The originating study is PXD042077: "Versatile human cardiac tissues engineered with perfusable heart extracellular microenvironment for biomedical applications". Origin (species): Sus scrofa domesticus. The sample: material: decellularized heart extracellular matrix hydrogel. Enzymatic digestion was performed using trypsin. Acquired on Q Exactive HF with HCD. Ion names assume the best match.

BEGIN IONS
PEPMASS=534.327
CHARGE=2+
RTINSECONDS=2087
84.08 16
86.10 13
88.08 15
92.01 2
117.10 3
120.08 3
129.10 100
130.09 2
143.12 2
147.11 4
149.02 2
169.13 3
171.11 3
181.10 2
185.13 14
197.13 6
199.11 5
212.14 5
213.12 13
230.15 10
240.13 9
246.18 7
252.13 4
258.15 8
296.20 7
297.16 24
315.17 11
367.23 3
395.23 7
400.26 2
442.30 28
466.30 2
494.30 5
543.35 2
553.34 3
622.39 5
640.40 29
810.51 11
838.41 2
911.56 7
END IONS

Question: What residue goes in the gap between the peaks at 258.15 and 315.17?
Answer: Gap of 57.02 observed, consistent with residue mass 57.02 for glycine (G).

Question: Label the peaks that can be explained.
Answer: {"84.08": "imm(K-NH3)", "86.10": "imm(L/I)", "129.10": "a1", "130.09": "y1-NH3", "143.12": "internal GI-CO", "147.11": "y1", "169.13": "internal PV-CO", "171.11": "internal GI", "181.10": "internal PT-H2O", "197.13": "internal PV", "199.11": "internal PT", "230.15": "a2", "240.13": "b2-H2O", "246.18": "y2", "258.15": "b2", "296.20": "internal PVV", "297.16": "b3-H2O", "315.17": "b3", "395.23": "internal PTPV", "442.30": "y4", "494.30": "internal PTPVV", "543.35": "y5", "622.39": "y6-H2O", "640.40": "y6", "810.51": "y8", "911.56": "y9"}

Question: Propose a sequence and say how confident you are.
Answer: (+57.02)-VTGIPTPVVK
How sure: fairly high, 90%

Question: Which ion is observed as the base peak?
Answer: m/z 129.10, ion a1, the first residue (V), charge 1+, minus CO.